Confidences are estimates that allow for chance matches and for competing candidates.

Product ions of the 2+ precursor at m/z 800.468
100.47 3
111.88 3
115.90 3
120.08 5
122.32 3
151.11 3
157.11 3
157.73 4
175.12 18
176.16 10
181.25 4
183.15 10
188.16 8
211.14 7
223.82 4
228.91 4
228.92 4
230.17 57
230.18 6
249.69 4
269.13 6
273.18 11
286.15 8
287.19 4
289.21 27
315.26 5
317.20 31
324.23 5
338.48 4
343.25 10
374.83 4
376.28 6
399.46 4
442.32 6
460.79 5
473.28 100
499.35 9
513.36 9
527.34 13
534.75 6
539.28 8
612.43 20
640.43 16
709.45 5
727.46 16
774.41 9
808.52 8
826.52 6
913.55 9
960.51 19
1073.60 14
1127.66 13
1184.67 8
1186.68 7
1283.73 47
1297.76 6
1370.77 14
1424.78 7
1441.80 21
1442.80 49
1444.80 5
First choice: [TMT6plex]-SPLLSVSVDGIQR
Estimated confidence: 99%
Modifications: a TMT 6/10/11-plex tag on the N-terminus
Formula: C67[13C]4H123N18[15N]O22
Matched intensity: 66%
Peptide ends: one end was not made by the enzyme
Order taken from the database: V8-D9
Marked peaks:
ion	m/z
y1-18	157.11
y1	175.12
int. PL-28	183.15
int. PL	211.14
intact tag	230.17
y2-17	286.15
a1	289.21
b1	317.20
int. PLL	324.23
y4	473.28
a3	499.35
b3	527.34
a4	612.43
b4	640.43
b5-18	709.45
b5	727.46
y7	774.41
b6-18	808.52
b6	826.52
b7	913.55
y9	960.51
y10	1073.60
b9	1127.66
b10	1184.67
y11	1186.68
y12	1283.73
b11	1297.76

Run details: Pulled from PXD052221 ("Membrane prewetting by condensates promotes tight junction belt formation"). The specimen is from Canis lupus familiaris. Experimental condition: strain: MDCK-II. Digestion of the proteins employed trypsin. Instrument for these spectra: Orbitrap Fusion Lumos.